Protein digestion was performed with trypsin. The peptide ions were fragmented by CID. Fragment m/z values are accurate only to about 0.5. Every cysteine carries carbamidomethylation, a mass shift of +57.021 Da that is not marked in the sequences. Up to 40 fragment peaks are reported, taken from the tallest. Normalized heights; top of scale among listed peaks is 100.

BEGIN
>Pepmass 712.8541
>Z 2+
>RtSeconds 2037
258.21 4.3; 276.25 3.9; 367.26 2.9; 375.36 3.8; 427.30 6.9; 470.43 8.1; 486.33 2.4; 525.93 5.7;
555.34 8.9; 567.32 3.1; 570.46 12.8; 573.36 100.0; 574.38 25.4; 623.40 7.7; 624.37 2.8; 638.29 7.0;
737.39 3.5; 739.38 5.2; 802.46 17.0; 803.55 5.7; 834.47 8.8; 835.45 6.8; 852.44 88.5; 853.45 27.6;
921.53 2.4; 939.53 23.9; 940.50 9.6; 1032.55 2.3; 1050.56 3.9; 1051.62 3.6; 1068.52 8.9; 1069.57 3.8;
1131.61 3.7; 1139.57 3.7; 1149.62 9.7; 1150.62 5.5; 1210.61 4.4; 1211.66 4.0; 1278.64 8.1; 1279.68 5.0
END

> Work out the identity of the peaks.
y2 +EK 276.25, y3 +V 375.36, y5 +PT 573.36, y7 +ND 802.46, y8 +H 939.53, y8^2+ 470.43, y9 +E 1068.52, y10 +A 1139.57, y10^2+ 570.46, y11 +A 1210.61, b5 486.33, b6 +H 623.40, b7 +N 737.39, b8 +D 852.44, b11 +PTV 1149.62, b12 +E 1278.64, y5-H2O 555.34, b8-H2O 834.47, b10-H2O 1032.55, b11-H2O 1131.61, y5 isotope 574.38, b6 isotope 624.37, y7 isotope 803.55, b8 isotope 853.45, y8 isotope 940.50, y9 isotope 1069.57, b11 isotope 1150.62, y11 isotope 1211.66, b12 isotope 1279.68

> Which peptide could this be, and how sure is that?
ITAAEHNDPTVEK
Chance of being right: 99%
Alternative assignments: none

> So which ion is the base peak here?
m/z 573.36 is identified as y5, representing the last 5 residues (PTVEK), charge 1+.

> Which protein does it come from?
NADH-quinone oxidoreductase subunit I (nuoI, Q6MIR9, Bdellovibrio bacteriovorus), residues 88 to 100.